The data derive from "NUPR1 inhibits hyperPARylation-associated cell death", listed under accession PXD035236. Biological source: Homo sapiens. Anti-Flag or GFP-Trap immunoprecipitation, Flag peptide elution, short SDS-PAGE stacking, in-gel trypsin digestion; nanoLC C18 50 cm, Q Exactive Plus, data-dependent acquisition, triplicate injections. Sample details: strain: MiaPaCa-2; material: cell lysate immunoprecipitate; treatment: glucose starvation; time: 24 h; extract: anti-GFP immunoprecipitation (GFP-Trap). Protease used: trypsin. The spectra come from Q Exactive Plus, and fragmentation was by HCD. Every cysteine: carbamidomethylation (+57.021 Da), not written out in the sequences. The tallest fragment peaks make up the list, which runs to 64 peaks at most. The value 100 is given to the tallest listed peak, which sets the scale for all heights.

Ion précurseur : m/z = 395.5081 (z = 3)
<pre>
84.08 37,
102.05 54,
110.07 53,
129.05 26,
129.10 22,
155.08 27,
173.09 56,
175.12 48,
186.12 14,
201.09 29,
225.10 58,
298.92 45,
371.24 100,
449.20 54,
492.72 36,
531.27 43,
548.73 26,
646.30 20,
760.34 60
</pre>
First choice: AESHNDCPVR - 0.99
Modified residues: only the fixed ones
Chemical formula: C46H73N17O18S
Calculated mass: 1183.5040 Da
Precursor mass error: -1.3 ppm
Intensity explained: 81%
Species: Homo sapiens
Order not shown by the fragments: A1-E2, P8-V9
Peaks accounted for:
E immonium: 102.05
H immonium: 110.07
a2: 173.09
y1: 175.12
y3++: 186.12
b2: 201.09
internal-SH: 225.10
y3: 371.24
y7++: 449.20
y8++: 492.72
y4: 531.27
y9-NH3++: 548.73
y5: 646.30
y6: 760.34